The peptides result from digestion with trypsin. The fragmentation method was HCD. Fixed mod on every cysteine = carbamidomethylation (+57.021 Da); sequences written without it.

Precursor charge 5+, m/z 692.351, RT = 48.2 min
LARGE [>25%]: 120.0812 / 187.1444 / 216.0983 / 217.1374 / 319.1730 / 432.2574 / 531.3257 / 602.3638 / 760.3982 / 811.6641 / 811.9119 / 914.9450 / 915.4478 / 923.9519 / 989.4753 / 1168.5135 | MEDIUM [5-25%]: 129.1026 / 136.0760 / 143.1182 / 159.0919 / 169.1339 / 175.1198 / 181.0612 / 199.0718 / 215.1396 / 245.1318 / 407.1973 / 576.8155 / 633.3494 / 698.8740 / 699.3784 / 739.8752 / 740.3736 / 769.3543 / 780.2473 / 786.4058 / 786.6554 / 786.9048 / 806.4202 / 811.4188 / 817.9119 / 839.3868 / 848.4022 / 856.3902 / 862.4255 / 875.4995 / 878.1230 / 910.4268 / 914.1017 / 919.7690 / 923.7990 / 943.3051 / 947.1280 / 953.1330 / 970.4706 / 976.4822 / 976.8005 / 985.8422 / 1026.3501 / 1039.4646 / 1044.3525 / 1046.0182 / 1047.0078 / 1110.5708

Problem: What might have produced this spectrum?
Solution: SQTSVWHGDIKKIMPDDPERFDSSVAVLGSR, probability 99%

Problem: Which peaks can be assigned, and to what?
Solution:
  760.3982 y14++
  915.4478 y17-NH3++
  914.9450 y17-H2O++
  923.9519 y17++
  432.2574 y4
  319.1730 y3
  120.0812 imm(F)
  602.3638 y6
  216.0983 b2
  531.3257 y5
  217.1374 int(IM-CO)
  989.4753 y18++
  1046.0182 y19++
  817.9119 y15++
  875.4995 y9
  245.1318 int(IM)
  878.1230 y24+++
  199.0718 b2-NH3
  923.7990 y25+++
  976.4822 b26+++
  159.0919 imm(W)
  740.3736 y20+++
  919.7690 b24+++
  985.8422 y26+++
  806.4202 b14++
  175.1198 y1

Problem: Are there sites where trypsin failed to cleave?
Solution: The enzyme failed to cut after K11, K12 and R20, giving a count of 3.

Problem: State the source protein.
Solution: E3 ubiquitin-protein ligase TRIM69 (TRIM69, Q86WT6), residues 341 to 371.

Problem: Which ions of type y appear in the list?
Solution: y1, y3, y4, y5, y6, y9, y14, y15, y17, y18, y19, y20, y24, y25 and y26.

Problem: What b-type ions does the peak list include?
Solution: b2, b14, b24 and b26.